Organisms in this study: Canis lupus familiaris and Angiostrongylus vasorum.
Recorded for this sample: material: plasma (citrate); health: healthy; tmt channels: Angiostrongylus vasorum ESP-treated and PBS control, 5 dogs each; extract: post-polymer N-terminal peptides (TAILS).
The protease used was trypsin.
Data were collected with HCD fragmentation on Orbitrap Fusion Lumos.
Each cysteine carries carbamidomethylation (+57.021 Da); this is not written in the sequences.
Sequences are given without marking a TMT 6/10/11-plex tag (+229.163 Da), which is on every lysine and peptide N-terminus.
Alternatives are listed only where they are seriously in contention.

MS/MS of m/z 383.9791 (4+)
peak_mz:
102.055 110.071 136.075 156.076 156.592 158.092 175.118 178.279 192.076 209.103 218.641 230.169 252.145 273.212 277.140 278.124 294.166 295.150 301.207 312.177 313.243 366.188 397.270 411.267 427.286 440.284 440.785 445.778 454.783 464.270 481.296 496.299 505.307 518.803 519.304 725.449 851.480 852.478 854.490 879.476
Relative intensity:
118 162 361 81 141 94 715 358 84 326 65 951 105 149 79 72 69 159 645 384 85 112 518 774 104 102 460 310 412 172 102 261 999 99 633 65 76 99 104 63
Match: AYKSEIAHR 0.99
Molecular formula: C63[13C]8H115N17[15N]2O18
Theoretical neutral mass: 1531.8877 Da
Explained intensity: 65%
Measured neutral mass: 1531.887 Da
Order not shown by the fragments: I6-A7
Peak assignments:
102.055	immonium E
110.071	immonium H
136.075	immonium Y
156.592	y2²⁺
158.092	y1-NH3
175.118	y1
209.103	int(AH)
230.169	intact tag
273.212	a1
294.166	y2-H2O
295.150	y2-NH3
301.207	b1
312.177	y2
366.188	y3-NH3
411.267	b3²⁺
445.778	b4-H2O²⁺
454.783	b4²⁺
464.270	b2
496.299	y4
519.304	b5²⁺